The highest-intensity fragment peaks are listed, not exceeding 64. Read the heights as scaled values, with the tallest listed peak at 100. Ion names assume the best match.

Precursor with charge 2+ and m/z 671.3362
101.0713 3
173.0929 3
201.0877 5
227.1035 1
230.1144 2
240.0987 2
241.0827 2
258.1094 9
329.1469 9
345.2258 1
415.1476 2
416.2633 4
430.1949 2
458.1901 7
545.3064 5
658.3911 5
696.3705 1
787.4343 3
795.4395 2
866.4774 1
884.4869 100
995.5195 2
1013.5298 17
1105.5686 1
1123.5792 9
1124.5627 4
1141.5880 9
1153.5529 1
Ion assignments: {"345.2258": "y3 +RVA", "416.2633": "y4 +A", "545.3064": "y5 +E", "658.3911": "y6 +L", "787.4343": "y7 +E", "884.4869": "y8 +P", "1013.5298": "y9 +E", "1141.5880": "y10 +Q", "201.0877": "b2 +AE", "329.1469": "b3 +Q", "458.1901": "b4 +E", "1153.5529": "b10", "866.4774": "y8-H2O", "995.5195": "y9-H2O", "1123.5792": "y10-H2O", "1124.5627": "y10-NH3", "173.0929": "a2", "430.1949": "a4", "227.1035": "int. EP", "230.1144": "int. EQ-CO", "240.0987": "int. EQ-H2O", "258.1094": "int. EQ", "696.3705": "int. PELEAR", "101.0713": "imm(Q)"}
Top candidate: AEQEPELEARVA, very high
Modifications: none | Calculated monoisotopic mass: 1340.6572 Da | Cleavages seen: 9 of 11 | From protein: Intraflagellar transport protein 140 homolog (IFT140, Q96RY7) | Taxon: Homo sapiens

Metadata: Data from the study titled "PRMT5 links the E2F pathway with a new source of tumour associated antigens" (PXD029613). The sample was obtained from Homo sapiens. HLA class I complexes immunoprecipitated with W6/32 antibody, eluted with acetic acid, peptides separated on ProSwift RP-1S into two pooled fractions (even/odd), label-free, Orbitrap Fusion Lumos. Sample details: strain: HCT116; material: colon cancer cells. Proteolytic digestion was not part of the sample preparation. Instrument | Orbitrap Fusion Lumos.